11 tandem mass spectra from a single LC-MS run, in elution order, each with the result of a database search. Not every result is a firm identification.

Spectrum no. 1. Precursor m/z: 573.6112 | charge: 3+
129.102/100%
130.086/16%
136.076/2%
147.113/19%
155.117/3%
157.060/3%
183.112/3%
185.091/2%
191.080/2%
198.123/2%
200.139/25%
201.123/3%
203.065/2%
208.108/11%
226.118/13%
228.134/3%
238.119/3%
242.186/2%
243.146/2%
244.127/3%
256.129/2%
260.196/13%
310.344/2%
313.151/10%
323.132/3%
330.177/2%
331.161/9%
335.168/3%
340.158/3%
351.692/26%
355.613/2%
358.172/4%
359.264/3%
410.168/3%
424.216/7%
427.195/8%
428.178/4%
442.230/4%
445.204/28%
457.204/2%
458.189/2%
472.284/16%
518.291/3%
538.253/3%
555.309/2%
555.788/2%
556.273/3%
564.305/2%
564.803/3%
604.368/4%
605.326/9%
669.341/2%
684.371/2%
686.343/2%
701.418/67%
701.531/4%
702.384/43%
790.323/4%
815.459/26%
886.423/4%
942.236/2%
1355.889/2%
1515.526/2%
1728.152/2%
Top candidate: NLKDNTDTDPSAQATK
ID confidence: good, 90%
Other contenders: -
Share of listed intensity explained: 46%
Cleavages seen: 6 of 15
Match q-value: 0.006
Peak labels:
ion	m/z
y1-H2O	129.102
y7	702.384
y7^2	351.692
a2	200.139
y1	147.113
y1-NH3	130.086
y6	605.326
internal-KDN	358.172
y5	518.291
internal-PSAQAT	556.273
b2	228.134
internal-PSA-H2O	238.119
b6-NH3^2	335.168
y7-H2O	684.371
internal-PSA	256.129
b6	686.343
Probably mixed in: DSKNLNDIVK/2 at m/z 573.31, with b2 203.065, b3 331.161, y3 359.264, b4 445.204, y6 701.418, y7 815.459

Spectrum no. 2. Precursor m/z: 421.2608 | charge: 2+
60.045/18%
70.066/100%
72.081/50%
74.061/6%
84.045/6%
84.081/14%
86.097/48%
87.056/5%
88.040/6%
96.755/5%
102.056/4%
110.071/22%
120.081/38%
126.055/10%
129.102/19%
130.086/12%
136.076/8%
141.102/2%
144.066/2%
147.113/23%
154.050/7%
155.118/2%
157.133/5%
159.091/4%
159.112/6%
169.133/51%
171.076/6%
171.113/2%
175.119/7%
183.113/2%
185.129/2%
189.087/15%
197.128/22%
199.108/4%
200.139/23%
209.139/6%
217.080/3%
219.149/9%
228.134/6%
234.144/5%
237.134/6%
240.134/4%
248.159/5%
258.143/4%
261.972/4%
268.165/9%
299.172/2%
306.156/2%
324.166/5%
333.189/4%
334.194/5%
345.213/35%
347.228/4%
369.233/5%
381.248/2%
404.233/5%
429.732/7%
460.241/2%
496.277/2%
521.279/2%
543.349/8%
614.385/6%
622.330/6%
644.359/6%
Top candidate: NLAPVISK
ID confidence: tentative, 45%
Other contenders: -
Peak labels:
ion	m/z
imm. P	70.066
internal-PV-CO	169.133
imm. V	72.081
imm. L/I	86.097
y1	147.113
a2	200.139
internal-PV	197.128
y1-H2O	129.102
imm. S	60.045
imm. K-NH3	84.081
y1-NH3	130.086
internal-APV	268.165
y5	543.349
b2	228.134
y6	614.385
a1	87.056
internal-LA-CO	157.133
y2	234.144
y3	347.228
b3	299.172
internal-LAPV	381.248
internal-LA	185.129

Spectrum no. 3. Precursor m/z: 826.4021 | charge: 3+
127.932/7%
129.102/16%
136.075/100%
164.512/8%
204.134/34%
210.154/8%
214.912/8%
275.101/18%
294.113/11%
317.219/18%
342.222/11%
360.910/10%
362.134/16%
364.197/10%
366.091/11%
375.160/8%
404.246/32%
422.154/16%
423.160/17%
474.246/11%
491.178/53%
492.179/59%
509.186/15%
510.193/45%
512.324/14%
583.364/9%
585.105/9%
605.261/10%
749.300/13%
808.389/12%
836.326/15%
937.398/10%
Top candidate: unknown

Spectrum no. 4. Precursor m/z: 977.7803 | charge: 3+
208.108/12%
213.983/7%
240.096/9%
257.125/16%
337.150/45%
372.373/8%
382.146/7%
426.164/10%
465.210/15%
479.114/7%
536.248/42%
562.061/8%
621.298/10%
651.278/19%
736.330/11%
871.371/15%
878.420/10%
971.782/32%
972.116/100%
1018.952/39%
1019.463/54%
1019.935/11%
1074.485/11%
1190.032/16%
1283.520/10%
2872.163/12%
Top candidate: QPQQADVQPVVSDEKSDQTDDANMSAK
ID confidence: tentative, 60%
Other contenders: -
Peak labels:
ion	m/z
p-NH3^3	972.116
y19^2 M+1	1019.463
b3-NH3	337.150
b5-NH3	536.248
y19^2	1018.952
p-H2O^3	971.782
b6-NH3	651.278
y22^2	1190.032
internal-QQ	257.125
b4-NH3	465.210
y16^2	871.371
b2-H2O	208.108
y7	736.330
y20-NH3^2	1074.485
y6	621.298

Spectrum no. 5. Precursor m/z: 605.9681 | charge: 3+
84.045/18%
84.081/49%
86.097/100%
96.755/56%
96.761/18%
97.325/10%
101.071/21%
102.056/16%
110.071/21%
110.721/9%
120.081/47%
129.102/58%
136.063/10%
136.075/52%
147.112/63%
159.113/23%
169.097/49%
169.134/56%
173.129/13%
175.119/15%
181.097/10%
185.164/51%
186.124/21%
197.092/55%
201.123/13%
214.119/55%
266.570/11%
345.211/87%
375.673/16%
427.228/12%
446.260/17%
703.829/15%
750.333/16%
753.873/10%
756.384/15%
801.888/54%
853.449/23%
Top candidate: VNPVTGHEEPYFTPTK
ID confidence: good, 90%
Other contenders: -
Share of listed intensity explained: 59%
Cleavages seen: 7 of 15
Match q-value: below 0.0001
Peak labels:
ion	m/z
y3	345.211
y1	147.112
y1-H2O	129.102
b2-NH3	197.092
b2	214.119
y14^2	801.888
imm. Y	136.075
imm. K-NH3	84.081
imm. F	120.081
y7	853.449
a2	186.124
imm. H	110.071
imm. E-H2O	84.045
y4	446.260
imm. E	102.056
y6	756.384
y12^2	703.829
internal-VT	201.123
internal-VT-CO	173.129
y7^2	427.228

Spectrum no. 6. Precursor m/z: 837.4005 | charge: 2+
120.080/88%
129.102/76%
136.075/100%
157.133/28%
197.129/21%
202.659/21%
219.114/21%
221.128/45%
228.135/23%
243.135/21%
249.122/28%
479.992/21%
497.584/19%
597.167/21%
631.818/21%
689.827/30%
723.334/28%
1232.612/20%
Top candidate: KFTAQYDPVDGYNR
ID confidence: tentative, 60%
Other contenders: -
Peak labels:
ion	m/z
imm. Y	136.075
imm. F	120.080
y6	723.334

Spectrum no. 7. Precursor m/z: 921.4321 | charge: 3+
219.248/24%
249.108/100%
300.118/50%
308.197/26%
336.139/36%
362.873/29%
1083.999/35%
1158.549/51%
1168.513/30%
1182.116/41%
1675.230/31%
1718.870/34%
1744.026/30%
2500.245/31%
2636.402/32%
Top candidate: SKM[+15.9949]EATANELVEERDTAFQFLSTE
ID confidence: tentative, 60%
Other contenders: -
Peak labels:
ion	m/z
y2	249.108
y10	1158.549
y3	336.139
b19^2	1083.999

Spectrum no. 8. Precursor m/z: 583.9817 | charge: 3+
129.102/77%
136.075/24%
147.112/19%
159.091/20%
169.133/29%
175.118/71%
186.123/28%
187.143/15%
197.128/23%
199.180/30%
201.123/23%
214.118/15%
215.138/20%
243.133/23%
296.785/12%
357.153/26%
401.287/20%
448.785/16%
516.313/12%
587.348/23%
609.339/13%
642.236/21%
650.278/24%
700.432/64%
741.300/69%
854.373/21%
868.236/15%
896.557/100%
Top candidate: M[+15.9949]NEHNVIPVLADILR
ID confidence: firm, 99%
Other contenders: -
Share of listed intensity explained: 60%
Cleavages seen: 8 of 14
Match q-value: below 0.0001
Peak labels:
ion	m/z
y8	896.557
y1	175.118
b6	741.300
y6	700.432
internal-PV-CO	169.133
internal-NV-CO	186.123
internal-PV	197.128
y5	587.348
b5	642.236
b7	854.373
y3	401.287
y8^2	448.785
internal-NV	214.118
y4	516.313

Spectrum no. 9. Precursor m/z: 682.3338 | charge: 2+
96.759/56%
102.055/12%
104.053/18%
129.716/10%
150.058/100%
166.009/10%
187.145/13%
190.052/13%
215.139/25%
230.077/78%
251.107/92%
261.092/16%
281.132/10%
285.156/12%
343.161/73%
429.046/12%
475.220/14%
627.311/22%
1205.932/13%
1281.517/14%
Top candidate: NDIVNAIMELTM
ID confidence: good, 90%
Other contenders: -
Share of listed intensity explained: 77%
Cleavages seen: 5 of 11
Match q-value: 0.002
Peak labels:
ion	m/z
y1	150.058
y2	251.107
b2	230.077
b3	343.161
internal-LT	215.139
b6	627.311
imm. M	104.053
internal-ME	261.092
y4-H2O	475.220
internal-LT-CO	187.145
internal-VNA	285.156
imm. E	102.055

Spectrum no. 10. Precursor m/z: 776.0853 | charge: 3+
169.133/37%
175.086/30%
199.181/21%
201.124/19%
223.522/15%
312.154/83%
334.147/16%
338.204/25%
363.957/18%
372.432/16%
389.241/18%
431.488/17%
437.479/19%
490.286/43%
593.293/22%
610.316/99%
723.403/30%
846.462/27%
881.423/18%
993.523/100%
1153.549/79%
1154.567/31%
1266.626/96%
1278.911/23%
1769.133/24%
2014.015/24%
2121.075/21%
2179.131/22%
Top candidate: [-17.0265]-QIIPVDLNAILC[+57.0215]FNELTLEK
ID confidence: good, 90%
Other contenders: -
Share of listed intensity explained: 57%
Cleavages seen: 7 of 19
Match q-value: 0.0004
Peak labels:
ion	m/z
y8	993.523
internal-PVDLNA	610.316
y10	1266.626
internal-PVD	312.154
y9	1153.549
y4	490.286
y7	846.462
b3	338.204
y3	389.241

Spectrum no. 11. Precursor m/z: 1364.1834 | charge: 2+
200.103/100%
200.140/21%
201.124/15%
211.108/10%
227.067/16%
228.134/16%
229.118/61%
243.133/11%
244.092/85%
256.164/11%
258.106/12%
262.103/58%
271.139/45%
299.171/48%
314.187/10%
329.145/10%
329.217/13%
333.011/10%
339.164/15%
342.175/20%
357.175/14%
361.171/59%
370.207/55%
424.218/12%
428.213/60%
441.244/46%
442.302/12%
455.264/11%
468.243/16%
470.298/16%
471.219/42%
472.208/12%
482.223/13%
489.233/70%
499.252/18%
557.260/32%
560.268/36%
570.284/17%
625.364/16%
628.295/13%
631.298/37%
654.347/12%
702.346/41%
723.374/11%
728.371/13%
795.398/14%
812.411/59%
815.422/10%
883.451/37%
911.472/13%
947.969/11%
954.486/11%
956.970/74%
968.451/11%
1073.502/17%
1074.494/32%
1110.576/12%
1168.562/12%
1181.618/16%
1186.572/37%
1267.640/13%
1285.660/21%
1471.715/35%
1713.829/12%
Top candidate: LSVGIEETEDLVADLEQALAAAQVEN
ID confidence: firm, 99%
Other contenders: -
Share of listed intensity explained: 54%
Cleavages seen: 15 of 25
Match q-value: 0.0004
Peak labels:
ion	m/z
y2-H2O	244.092
y4	489.233
internal-AQVE	428.213
y3	361.171
y2	262.103
internal-AAQV	370.207
internal-AQV	299.171
internal-AAQ	271.139
y4-H2O	471.219
y7	702.346
y6	631.298
b11	1186.572
y5	560.268
b14	1471.715
b12	1285.660
internal-AAAQ	342.175
b10	1073.502
b5	470.298
internal-QVE-H2O	339.164
b2	201.124
internal-QVE	357.175
b12-H2O	1267.640
b7	728.371
b11-H2O	1168.562
y4-NH3	472.208
a5	442.302
b16	1713.829
internal-ALA	256.164
y8	815.422
internal-EQA	329.145

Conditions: The material is from Trichoplax sp. H2. FASP digestion of pooled Trichoplax (10 or 30 animals), 0.8-3 ug peptide, nanoLC 75 cm C18 column with 460 min gradient, Q Exactive Plus. Sample details: material: whole animals. The peptides result from digestion with trypsin. Dissociation method: HCD.